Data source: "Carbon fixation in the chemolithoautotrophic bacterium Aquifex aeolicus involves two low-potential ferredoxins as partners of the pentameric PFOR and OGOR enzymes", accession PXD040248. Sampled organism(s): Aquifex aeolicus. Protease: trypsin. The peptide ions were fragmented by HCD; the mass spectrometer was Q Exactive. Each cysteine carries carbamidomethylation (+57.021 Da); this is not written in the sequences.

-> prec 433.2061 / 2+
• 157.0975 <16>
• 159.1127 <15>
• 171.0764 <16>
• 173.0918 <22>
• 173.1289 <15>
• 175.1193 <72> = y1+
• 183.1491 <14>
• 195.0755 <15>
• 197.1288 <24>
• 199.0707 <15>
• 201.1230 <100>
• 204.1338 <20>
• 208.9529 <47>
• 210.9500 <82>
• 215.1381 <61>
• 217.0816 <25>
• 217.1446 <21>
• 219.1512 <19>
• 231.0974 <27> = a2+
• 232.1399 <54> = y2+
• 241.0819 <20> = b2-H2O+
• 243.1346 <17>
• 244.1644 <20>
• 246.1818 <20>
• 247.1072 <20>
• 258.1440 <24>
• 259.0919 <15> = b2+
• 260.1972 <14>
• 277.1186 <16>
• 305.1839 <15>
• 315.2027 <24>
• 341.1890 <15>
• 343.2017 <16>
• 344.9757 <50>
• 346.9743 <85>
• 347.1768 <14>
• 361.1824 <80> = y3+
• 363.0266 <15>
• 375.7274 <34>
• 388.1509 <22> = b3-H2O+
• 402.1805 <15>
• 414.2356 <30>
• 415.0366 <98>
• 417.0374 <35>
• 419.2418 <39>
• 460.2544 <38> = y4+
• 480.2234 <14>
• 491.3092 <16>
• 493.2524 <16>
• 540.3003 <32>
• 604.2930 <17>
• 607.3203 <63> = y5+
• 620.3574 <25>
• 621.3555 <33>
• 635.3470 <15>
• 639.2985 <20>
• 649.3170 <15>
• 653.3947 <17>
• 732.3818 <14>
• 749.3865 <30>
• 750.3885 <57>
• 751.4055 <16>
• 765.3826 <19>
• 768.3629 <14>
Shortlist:
#1 EEFVEGR: 0.98
PTMs: none; Formula: C37H56N10O14; Precursor error: -0.1 ppm; Backbone bonds with an ion: 5 of 6; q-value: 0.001; Source protein: D-alanine--D-alanine ligase (ddl, O66806); Location: 170-176; Observed mass: 864.398 Da; Cleavage: one end was not made by the enzyme; Residues the ladder does not order: none